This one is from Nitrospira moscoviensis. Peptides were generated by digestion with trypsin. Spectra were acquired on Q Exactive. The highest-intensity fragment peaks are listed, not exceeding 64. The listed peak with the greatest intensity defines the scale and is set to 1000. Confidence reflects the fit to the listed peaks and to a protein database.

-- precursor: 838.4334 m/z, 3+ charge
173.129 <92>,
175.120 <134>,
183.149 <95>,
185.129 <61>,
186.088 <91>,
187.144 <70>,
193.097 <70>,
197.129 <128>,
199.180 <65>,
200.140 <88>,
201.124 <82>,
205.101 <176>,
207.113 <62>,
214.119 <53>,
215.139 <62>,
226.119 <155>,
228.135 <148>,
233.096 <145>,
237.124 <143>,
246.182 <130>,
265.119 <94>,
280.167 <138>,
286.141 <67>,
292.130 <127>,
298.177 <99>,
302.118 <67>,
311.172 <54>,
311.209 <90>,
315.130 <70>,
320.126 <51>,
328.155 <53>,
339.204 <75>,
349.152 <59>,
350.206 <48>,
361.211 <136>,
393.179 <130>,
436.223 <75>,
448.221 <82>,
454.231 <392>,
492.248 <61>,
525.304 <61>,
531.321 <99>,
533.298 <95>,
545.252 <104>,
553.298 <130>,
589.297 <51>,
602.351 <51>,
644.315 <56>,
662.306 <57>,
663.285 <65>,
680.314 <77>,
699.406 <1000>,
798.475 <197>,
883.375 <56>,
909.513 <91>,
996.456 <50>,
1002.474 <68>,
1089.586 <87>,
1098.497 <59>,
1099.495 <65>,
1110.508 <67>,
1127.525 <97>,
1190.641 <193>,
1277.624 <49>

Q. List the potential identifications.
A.
1. TMSFNVGYINPVTYQVPAGIDVK [0.99]

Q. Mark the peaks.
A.
  246.182 y2
  361.211 y3
  531.321 y5
  602.351 y6
  699.406 y7
  350.206 y7(2+)
  798.475 y8
  1089.586 y10
  1190.641 y11
  233.096 b2
  320.126 b3
  680.314 b6
  1127.525 b10
  909.513 y9-NH3
  302.118 b3-H2O
  662.306 b6-H2O
  663.285 b6-NH3
  883.375 b8-NH3
  996.456 b9-NH3
  1110.508 b10-NH3
  205.101 a2
  292.130 a3
  173.129 internal VT-CO
  197.129 internal PV
  200.140 internal IN-CO
  201.124 internal VT
  214.119 internal NV
  226.119 internal PAG
  228.135 internal IN
  237.124 internal TY-CO
  265.119 internal TY
  280.167 internal PVT-H2O
  286.141 internal GID
  298.177 internal PVT
  311.172 internal NPV
  339.204 internal PAGI
  349.152 internal SFN
  393.179 internal TYQ
  448.221 internal SFNV
  454.231 internal PAGID
  492.248 internal VTYQ
  553.298 internal PAGIDV
  589.297 internal PVTYQ

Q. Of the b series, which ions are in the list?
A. b2, b3, b6 and b10.